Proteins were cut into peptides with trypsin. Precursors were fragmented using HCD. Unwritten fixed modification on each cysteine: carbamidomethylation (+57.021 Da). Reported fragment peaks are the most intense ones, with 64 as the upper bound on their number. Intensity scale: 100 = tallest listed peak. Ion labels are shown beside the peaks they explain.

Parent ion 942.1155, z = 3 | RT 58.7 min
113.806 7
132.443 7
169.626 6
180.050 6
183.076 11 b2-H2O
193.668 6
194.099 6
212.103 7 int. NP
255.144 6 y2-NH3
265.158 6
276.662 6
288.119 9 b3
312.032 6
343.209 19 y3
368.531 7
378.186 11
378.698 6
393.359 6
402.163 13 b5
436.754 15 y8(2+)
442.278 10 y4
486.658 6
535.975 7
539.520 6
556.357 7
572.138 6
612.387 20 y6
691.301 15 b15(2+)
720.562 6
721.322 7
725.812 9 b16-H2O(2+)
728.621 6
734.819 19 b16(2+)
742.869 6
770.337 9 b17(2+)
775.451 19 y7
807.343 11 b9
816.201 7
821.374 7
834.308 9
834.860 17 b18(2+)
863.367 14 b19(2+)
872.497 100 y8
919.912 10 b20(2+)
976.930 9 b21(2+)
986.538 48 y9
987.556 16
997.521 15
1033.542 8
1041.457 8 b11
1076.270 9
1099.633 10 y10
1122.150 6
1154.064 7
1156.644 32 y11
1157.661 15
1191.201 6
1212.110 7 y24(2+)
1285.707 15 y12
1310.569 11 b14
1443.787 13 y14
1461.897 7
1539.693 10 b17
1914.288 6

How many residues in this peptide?
29 amino acid residues.

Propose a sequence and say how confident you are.
[Acetyl]-TGSGGPGNHPHGPDASAEGLNPYGLVAPR
Probability correct: 99%
Other possibilities: none